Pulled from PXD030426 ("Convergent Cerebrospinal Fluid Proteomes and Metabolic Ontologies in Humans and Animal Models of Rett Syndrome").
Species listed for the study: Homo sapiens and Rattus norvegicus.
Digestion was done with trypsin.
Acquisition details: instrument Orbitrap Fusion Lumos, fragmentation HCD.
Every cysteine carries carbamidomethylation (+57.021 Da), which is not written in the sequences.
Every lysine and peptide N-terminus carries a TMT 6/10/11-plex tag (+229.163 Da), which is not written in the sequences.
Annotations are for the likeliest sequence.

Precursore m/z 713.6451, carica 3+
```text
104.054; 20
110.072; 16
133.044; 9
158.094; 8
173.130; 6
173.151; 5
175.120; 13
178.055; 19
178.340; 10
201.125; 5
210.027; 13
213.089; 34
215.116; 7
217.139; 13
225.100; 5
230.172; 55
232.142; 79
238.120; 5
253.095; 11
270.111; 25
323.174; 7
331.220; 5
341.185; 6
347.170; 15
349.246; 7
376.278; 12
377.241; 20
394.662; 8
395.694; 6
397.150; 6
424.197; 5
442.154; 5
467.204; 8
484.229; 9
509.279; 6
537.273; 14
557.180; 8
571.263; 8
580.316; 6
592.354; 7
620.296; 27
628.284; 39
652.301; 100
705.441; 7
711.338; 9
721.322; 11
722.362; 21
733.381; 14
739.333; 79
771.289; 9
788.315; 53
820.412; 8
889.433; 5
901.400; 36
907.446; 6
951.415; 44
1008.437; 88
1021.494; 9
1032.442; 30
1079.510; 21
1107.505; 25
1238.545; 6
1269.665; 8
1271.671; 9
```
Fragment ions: y1+ = 175.120, y2+ = 232.142, y3+ = 347.170, y4+ = 484.229, y5+ = 571.263, y6+ = 628.284, y7+ = 788.315, y7++ = 394.662, y8+ = 901.400, y9+ = 1032.442, b1+ = 377.241, b2+ = 537.273, b3+ = 652.301, b4+ = 739.333, b6+ = 951.415, b7+ = 1008.437, b8+ = 1107.505, b9+ = 1238.545, y1-NH3+ = 158.094, y2-NH3+ = 215.116, y4-NH3+ = 467.204, y7-NH3+ = 771.289, b4-H2O+ = 721.322, a1+ = 349.246, a2+ = 509.279, a4+ = 711.338, a8+ = 1079.510, internal PD = 213.089, internal SH = 225.100, internal HD = 253.095, internal PDG = 270.111, internal GSHD = 397.150, internal CGSH = 442.154, imm. M = 104.054, imm. H = 110.072, imm. C(cam) = 133.044, intact tag = 230.172
Proposed peptide: FCDSPDGVMLCGSHDGR (confidence 0.99)
Theoretical neutral mass: 2137.9182 Da
Matched intensity: 79%
Measured neutral mass: 2137.913 Da